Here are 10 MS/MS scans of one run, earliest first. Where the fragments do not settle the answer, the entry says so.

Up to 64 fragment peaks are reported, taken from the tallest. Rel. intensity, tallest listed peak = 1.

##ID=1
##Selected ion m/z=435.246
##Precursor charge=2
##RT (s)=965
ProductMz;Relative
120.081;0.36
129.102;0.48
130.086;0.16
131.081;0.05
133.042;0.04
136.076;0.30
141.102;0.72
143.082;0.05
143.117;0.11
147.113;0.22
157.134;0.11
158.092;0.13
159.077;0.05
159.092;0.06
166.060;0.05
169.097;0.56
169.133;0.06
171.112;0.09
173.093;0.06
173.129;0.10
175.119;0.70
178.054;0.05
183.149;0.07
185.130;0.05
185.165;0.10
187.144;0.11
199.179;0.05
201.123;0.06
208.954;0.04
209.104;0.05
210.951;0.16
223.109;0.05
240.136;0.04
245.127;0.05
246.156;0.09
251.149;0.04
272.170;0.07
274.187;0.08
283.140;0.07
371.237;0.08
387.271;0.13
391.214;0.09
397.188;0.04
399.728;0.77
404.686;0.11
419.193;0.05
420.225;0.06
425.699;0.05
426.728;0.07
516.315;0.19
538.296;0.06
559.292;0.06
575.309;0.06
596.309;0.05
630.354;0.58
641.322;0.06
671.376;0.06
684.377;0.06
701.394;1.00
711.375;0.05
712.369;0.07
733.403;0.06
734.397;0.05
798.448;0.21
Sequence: APANE(me)VVR, probability 40%
Measured neutral mass: 868.477 Da
Fragment ions: 141.102 is a2, 158.092 is y1-NH3, 169.097 is b2, 175.119 is y1, 240.136 is b3, 274.187 is y2, 283.140 is internal-PAN, 391.214 is y7-NH3 2+, 399.728 is y7 2+, 426.728 is precursor-NH3 2+, 516.315 is y4, 596.309 is b6, 630.354 is y5, 684.377 is y6-NH3, 701.394 is y6, 798.448 is y7

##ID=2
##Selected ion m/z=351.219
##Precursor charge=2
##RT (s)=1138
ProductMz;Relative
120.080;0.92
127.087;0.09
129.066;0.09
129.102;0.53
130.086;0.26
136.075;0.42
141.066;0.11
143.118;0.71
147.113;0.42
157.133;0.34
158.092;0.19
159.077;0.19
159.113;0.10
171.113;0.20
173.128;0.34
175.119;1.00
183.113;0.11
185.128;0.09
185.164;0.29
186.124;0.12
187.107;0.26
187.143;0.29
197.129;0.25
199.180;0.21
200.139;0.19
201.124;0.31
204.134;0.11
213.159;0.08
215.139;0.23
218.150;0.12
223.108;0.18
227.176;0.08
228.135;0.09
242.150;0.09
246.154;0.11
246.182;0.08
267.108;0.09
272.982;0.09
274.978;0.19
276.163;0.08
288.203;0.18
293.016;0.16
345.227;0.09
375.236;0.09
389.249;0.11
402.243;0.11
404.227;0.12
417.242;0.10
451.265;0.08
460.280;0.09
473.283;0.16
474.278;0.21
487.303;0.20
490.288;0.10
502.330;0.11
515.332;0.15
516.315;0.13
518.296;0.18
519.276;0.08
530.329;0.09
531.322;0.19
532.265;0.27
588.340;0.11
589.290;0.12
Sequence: LGAALTR, probability 70% or LGATALR, probability 20% or AVAAGKGK, probability 5%
Measured neutral mass: 700.423 Da
Fragment ions for the first candidate: 143.118 is a2, 158.092 is y1-NH3, 171.113 is b2, 175.119 is y1, 242.150 is b3, 276.163 is y2, 389.249 is y3, 460.280 is y4, 531.322 is y5, 588.340 is y6

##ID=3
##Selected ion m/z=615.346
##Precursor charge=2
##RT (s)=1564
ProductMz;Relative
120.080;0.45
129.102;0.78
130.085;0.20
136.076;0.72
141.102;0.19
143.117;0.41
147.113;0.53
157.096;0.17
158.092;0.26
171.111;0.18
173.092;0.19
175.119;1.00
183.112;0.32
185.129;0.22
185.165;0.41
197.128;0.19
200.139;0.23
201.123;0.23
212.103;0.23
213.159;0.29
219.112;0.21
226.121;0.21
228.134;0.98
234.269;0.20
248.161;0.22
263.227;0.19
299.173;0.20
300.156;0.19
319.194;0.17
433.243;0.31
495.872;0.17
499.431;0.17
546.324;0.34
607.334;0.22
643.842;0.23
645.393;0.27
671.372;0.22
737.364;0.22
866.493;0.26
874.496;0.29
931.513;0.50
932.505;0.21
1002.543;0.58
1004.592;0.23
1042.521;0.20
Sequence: VTPGTQVINATK as its M+1 isotope, probability 90%
Intensity explained: 31%; Measured neutral mass: 1228.677 Da (M+1 peak)
Fragment ions: 129.102 is y1-H2O, 130.085 is y1-NH3, 147.113 is y1, 183.112 is b2-H2O, 201.123 is b2, 248.161 is y2, 299.173 is internal-INA, 319.194 is y3, 433.243 is y4, 546.324 is y5, 645.393 is y6, 874.496 is y8, 931.513 is y9

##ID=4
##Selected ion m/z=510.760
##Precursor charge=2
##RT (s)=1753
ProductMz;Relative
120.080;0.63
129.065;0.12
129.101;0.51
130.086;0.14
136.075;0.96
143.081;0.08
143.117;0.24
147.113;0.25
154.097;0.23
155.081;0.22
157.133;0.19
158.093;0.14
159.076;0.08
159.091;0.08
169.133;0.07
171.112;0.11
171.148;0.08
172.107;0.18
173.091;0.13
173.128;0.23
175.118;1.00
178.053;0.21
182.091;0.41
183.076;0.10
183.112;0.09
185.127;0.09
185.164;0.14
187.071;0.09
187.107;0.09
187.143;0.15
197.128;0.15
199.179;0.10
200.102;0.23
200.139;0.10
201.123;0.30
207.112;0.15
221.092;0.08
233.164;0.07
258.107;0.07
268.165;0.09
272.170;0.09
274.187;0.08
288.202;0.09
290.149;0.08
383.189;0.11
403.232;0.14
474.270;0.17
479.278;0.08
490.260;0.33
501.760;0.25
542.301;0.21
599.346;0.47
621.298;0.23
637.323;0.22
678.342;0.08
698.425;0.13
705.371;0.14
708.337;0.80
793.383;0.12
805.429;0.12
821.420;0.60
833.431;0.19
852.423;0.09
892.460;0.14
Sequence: QAISM(ox)ALDR, probability 99%
Intensity explained: 34%; Measured neutral mass: 1019.505 Da
Fragment ions: 158.093 is y1-NH3, 172.107 is a2, 175.118 is y1, 182.091 is b2-H2O, 183.076 is b2-NH3, 200.102 is b2, 290.149 is y2, 383.189 is b4-NH3, 403.232 is y3, 474.270 is y4, 501.760 is precursor-H2O 2+, 621.298 is y5, 708.337 is y6, 821.420 is y7, 892.460 is y8

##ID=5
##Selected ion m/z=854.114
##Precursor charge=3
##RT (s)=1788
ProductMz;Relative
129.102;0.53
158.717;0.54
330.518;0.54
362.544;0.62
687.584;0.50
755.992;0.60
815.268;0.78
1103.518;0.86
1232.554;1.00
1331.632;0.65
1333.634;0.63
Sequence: KVVITKDETTIVEGSGDQGQIEGR as its M+1 isotope, probability 60%
Measured neutral mass: 2559.320 Da (M+1 peak)
Fragment ions: 1103.518 is y11, 1232.554 is y12, 1331.632 is y13

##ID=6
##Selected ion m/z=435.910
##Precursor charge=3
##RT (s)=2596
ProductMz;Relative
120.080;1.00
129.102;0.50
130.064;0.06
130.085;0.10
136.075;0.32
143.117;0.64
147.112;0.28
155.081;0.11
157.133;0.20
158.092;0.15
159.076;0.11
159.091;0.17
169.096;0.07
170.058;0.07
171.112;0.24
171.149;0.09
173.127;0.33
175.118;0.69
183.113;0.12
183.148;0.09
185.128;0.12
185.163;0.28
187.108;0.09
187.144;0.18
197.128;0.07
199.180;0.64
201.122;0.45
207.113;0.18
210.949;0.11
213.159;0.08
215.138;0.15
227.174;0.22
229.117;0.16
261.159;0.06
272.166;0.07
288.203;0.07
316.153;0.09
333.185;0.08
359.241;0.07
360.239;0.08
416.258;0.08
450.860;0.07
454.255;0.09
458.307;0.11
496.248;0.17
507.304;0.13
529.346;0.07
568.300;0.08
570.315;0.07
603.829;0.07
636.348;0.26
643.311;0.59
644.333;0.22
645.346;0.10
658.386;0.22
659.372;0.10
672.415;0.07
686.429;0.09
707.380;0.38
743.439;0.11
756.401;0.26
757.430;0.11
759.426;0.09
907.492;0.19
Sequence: no confident match
Measured neutral mass: 1304.708 Da

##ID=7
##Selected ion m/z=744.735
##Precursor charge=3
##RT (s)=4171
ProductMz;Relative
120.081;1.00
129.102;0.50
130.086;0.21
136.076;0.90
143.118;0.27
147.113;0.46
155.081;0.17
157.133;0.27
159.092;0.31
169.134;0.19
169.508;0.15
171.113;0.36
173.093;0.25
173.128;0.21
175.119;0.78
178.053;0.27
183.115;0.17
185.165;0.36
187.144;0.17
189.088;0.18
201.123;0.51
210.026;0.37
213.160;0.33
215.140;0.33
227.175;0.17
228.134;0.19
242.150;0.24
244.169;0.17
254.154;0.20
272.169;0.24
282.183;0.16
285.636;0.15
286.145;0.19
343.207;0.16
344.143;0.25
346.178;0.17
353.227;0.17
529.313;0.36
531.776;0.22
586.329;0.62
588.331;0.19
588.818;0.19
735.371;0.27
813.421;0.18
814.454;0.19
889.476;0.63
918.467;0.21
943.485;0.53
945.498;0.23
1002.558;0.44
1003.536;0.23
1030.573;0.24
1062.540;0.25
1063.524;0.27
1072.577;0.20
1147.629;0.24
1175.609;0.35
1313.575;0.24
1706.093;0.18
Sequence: LPMVLGHEGAGIIEEVGPGVTR as its M+1 isotope, probability 90%
Intensity explained: 24%; Measured neutral mass: 2231.183 Da (M+1 peak)
Fragment ions: 175.119 is y1, 242.150 is internal-AGI, 343.207 is y7 2+, 529.313 is y5, 531.776 is b11 2+, 586.329 is y6, 814.454 is y8, 943.485 is y9, 945.498 is y19 2+, 1062.540 is b11, 1147.629 is a12, 1175.609 is b12

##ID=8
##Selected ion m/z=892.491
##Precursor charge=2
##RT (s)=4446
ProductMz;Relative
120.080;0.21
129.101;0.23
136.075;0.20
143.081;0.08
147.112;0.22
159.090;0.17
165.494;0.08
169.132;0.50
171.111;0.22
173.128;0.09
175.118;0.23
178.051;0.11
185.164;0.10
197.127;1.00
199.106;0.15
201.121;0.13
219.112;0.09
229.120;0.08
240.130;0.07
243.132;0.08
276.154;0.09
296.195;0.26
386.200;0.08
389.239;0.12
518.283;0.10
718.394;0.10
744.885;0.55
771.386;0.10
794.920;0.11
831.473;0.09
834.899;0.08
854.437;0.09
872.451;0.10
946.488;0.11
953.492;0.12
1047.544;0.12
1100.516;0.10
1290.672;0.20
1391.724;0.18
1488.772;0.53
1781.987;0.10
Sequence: unassigned
Measured neutral mass: 1782.967 Da

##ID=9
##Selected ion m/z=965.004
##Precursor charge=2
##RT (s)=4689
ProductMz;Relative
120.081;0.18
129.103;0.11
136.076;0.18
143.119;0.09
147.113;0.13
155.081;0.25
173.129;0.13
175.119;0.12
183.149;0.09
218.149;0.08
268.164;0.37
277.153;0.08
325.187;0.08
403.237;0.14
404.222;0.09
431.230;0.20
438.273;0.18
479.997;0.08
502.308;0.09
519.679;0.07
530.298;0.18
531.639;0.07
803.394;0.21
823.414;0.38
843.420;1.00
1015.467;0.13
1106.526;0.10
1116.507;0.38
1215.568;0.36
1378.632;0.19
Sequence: LGIPGLYVTGDPGAVDDAAK, probability 99%
Intensity explained: 78%; Measured neutral mass: 1927.993 Da
Fragment ions: 129.103 is y1-H2O, 136.076 is imm. Y, 143.119 is a2, 147.113 is y1, 155.081 is internal-PG, 218.149 is y2, 268.164 is internal-GIP, 277.153 is internal-LY, 325.187 is internal-GIPG, 404.222 is y4, 431.230 is internal-PGLY, 438.273 is b5, 530.298 is internal-PGLYV, 823.414 is y17 2+, 843.420 is y9, 1015.467 is y11, 1116.507 is y12, 1215.568 is y13, 1378.632 is y14

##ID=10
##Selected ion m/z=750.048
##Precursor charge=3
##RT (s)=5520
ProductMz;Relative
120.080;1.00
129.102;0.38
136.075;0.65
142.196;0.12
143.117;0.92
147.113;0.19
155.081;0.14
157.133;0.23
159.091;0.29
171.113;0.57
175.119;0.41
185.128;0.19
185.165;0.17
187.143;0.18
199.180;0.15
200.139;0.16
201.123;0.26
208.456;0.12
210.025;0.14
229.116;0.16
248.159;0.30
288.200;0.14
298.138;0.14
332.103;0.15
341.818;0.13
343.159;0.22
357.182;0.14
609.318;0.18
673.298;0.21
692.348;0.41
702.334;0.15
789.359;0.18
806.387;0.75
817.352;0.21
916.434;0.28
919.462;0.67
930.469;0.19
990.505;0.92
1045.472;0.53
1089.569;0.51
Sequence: AVDSLDTDVEIVAINDLTDTK as its M+1 isotope, probability 99%
Intensity explained: 63%; Measured neutral mass: 2247.122 Da (M+1 peak)
Fragment ions: 129.102 is y1-H2O, 143.117 is a2, 147.113 is y1, 157.133 is internal-AI-CO, 171.113 is b2, 185.128 is internal-AI, 201.123 is internal-SL, 229.116 is internal-LD, 248.159 is y2, 343.159 is internal-IND, 692.348 is y6, 702.334 is b7, 789.359 is y7-NH3, 806.387 is y7, 817.352 is b8, 916.434 is b9, 919.462 is y8, 990.505 is y9, 1045.472 is b10, 1089.569 is y10

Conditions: Proteins run on SDS-PAGE (short or long migration), excised from a single band, with or without cysteine reduction/alkylation, trypsin digestion; Orbitrap Exploris 480 data-dependent acquisition. Sample conditions: material: tomb wall material. The protein sample was treated with trypsin for digestion. Instrument | Orbitrap Exploris 480.